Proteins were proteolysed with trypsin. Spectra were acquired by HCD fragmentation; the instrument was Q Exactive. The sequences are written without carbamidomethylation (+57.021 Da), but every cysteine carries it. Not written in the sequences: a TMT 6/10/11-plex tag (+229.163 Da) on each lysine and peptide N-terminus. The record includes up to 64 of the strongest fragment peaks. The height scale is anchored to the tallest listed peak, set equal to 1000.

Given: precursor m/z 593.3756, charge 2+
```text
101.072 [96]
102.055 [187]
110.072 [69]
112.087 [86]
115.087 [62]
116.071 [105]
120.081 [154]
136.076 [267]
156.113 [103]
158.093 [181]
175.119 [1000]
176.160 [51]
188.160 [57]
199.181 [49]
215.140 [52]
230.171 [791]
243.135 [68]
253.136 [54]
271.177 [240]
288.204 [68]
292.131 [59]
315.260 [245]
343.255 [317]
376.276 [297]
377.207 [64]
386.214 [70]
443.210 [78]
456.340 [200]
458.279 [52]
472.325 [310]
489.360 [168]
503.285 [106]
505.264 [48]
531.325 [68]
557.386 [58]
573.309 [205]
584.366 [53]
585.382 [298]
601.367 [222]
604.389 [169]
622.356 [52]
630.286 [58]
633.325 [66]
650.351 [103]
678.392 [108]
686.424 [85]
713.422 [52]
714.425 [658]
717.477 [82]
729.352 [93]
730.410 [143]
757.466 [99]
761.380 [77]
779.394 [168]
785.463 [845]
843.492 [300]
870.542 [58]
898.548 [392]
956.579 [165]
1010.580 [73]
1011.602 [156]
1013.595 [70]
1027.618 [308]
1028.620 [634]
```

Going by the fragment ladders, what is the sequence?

A precursor at m/z 593.3756 with charge 2+ means a neutral mass of 1184.737 Da.

y ladder (C-terminus first), start = water + proton (19.018):
y1 175.119: +156.101 = R
y2 288.204: +113.085 = L/I
y4 472.325: +184.121 = possibly A + L/I
y5 601.367: +129.042 = E
y6 730.410: +129.043 = E
y7 843.492: +113.082 = L/I
MH+ minus the last y ion: 342.25 = L/I with the terminal +229.16

b ladder from the N-terminus, baseline proton = 1.007:
b1 343.255: +342.248 = L/I with the terminal +229.16
b2 456.340: +113.085 = L/I
b3 585.382: +129.042 = E
b4 714.425: +129.043 = E
b5 785.463: +71.038 = A
b6 898.548: +113.085 = L/I
From the last b ion to the whole peptide (MH+, less water): 269.19 = possibly L/I + R

The spectrum matches LLEEALLR, whose calculated mass is 1184.733 Da. Note that the steps do not separate L from I.

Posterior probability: 98%
Interpreted peaks:
175.119 y1
785.463 b5
230.171 whole tag
714.425 b4
898.548 b6
343.255 b1
472.325 y4
843.492 y7
585.382 b3
315.260 a1
271.177 y2-NH3
601.367 y5
456.340 b2
102.055 imm. E
158.093 y1-NH3
730.410 y6
757.466 a5
112.087 imm. R-NH3
288.204 y2
243.135 internal-LE
557.386 a3
584.366 p-H2O++
215.140 internal-LE-CO